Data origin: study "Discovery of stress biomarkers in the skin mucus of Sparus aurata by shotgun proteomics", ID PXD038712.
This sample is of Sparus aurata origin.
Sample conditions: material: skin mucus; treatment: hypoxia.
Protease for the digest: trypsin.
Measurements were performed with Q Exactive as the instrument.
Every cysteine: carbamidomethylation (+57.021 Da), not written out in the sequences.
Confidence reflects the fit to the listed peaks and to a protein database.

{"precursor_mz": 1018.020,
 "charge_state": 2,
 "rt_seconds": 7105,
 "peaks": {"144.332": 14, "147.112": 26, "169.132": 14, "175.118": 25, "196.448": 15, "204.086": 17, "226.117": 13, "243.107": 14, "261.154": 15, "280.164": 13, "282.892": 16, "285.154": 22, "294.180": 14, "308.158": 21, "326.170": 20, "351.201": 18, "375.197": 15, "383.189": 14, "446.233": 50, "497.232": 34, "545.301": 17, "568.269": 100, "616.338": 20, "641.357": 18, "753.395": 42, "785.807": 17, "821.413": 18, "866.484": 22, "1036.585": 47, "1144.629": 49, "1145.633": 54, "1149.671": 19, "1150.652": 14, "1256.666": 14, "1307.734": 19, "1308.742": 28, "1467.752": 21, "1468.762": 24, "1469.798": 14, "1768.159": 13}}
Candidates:
  (-17.03)-QTIGNACGTIGLIHAVANNK (very high)
Mods: cyclisation to pyroglutamate on the N-terminus | Calculated monoisotopic mass: 2034.0317 Da | Explained intensity: 62% | Cleavages seen: 15 of 19 | Stretches of unproven order: Q1-I3, G8-T9, G11-L12
Assignments:
* 568.269 = b6
* 446.233 = y4
* 1036.585 = y10
* 753.395 = y7
* 497.232 = b5
* 1308.742 = y13 13C
* 147.112 = y1
* 1468.762 = y14 13C
* 866.484 = y8
* 285.154 = internal IGN
* 1467.752 = y14
* 308.158 = b3-18
* 616.338 = y6
* 326.170 = b3
* 1307.734 = y13
* 1149.671 = y11
* 545.301 = y5
* 375.197 = y3
* 261.154 = y2
* 383.189 = b4
* 243.107 = internal GNA